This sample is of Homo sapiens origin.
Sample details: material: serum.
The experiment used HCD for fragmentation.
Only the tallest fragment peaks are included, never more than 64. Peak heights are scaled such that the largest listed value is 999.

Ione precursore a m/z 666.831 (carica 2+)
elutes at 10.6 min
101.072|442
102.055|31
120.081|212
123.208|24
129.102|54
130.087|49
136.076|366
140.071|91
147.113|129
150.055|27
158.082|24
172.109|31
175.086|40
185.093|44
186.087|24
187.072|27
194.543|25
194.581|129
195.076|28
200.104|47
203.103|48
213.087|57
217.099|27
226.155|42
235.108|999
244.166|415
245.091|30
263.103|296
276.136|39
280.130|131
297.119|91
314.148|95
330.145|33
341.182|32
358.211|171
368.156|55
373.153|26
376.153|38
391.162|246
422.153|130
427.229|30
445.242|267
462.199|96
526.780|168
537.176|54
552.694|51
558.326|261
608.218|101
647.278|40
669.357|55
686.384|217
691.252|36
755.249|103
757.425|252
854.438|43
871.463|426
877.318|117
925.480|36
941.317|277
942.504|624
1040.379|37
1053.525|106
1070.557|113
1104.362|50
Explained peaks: 101.072 = immonium Q | 120.081 = immonium F | 129.102 = y1-H2O+ | 130.087 = y1-NH3+ | 147.113 = y1+ | 172.109 = internal QA-CO | 186.087 = internal AN | 200.104 = internal QA | 226.155 = y2-H2O+ | 235.108 = a2+ | 244.166 = y2+ | 245.091 = b2-H2O+ | 263.103 = b2+ | 276.136 = internal FQ | 314.148 = internal QAN | 341.182 = y3-NH3+ | 358.211 = y3+ | 373.153 = b3-H2O+ | 391.162 = b3+ | 427.229 = y4-H2O+ | 445.242 = y4+ | 462.199 = b4+ | 526.780 = y10-H2O++ | 558.326 = y5+ | 647.278 = b6+ | 669.357 = y6-NH3+ | 686.384 = y6+ | 757.425 = y7+ | 854.438 = y8-NH3+ | 871.463 = y8+ | 925.480 = y9-NH3+ | 942.504 = y9+ | 1053.525 = y10-NH3+ | 1070.557 = y10+
Peptide candidates:
1. DFQANAQLSNPK [99%]
Calculated monoisotopic mass: 1331.6470 Da
Share of listed intensity explained: 73%
Bond coverage: 10 of 11
Protein: Apolipoprotein B-100 (APOB, P04114)
Protein's organism: Homo sapiens
Observed mass: 1331.647 Da
Residues the ladder does not order: D1-F2